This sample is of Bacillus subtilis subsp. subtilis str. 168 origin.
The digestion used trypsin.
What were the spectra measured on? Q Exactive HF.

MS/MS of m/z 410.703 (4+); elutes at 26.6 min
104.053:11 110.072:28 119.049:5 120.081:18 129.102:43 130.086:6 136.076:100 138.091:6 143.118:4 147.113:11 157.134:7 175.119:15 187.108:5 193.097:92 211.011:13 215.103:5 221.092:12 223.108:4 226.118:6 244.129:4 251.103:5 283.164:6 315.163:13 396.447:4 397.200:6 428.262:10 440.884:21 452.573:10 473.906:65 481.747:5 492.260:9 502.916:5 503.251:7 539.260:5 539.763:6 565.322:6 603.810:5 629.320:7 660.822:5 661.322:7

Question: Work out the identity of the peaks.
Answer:
175.119: y1
492.260: y4
629.320: y5
315.163: y5(2+)
481.747: y8(2+)
539.260: y9(2+)
660.822: y11(2+)
440.884: y11(3+)
473.906: y12(3+)
396.447: y13(4+)
221.092: b2
428.262: y4-CH4SO
565.322: y5-CH4SO
283.164: y5-CH4SO(2+)
193.097: a2
187.108: int VD-CO
215.103: int VD
244.129: int DK
104.053: imm M
110.072: imm H
136.076: imm Y
539.763: y9(2+) M+1
661.322: y11(2+) M+1

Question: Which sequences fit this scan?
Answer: GYVDKDYAVHAVM[Oxidation]R (confident)